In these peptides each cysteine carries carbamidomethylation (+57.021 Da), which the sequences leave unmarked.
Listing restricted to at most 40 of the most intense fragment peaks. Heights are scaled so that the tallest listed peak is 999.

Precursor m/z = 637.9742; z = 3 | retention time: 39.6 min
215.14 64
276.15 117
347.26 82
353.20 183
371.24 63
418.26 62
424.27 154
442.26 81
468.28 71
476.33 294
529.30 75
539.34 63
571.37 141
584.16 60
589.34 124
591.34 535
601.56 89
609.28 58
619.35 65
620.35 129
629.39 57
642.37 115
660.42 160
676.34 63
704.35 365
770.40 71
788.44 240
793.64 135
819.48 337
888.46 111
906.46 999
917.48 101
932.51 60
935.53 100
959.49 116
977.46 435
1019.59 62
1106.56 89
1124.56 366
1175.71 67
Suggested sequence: ELQAFAQFASDLDAETR
Probability: 99%
Alternatives: -
Mods: none
Molecular formula: C83H126N22O30
Monoisotopic mass: 1910.9010 Da
Bonds covered: 12 of 16
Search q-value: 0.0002
Ions assigned: 276.15 y2 | 476.33 y4 | 591.34 y5 | 704.35 y6 | 819.48 y7 | 906.46 y8 | 977.46 y9 | 1124.56 y10 | 371.24 b3 | 442.26 b4 | 589.34 b5 | 660.42 b6 | 788.44 b7 | 935.53 b8 | 468.28 b8^2 | 888.46 y8-H2O | 959.49 y9-H2O | 1106.56 y10-H2O | 353.20 b3-H2O | 424.27 b4-H2O | 571.37 b5-H2O | 642.37 b6-H2O | 770.40 b7-H2O | 917.48 b8-H2O | 215.14 a2

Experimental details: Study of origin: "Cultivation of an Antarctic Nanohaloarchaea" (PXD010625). The sample: run type: fraction series; organism: Candidatus Nanohaloarchaeum antarcticus with Halorubrum lacusprofundi (enrichment co-culture); material: cells (whole cell protein extract); extract: SDS-PAGE gel slice, in-gel trypsin digest; fraction: gel slice 52-95 kDa. The digest was prepared with trypsin. Spectrometer: Orbitrap Fusion Lumos. Fragment masses are of low resolution, good to about 0.5 m/z.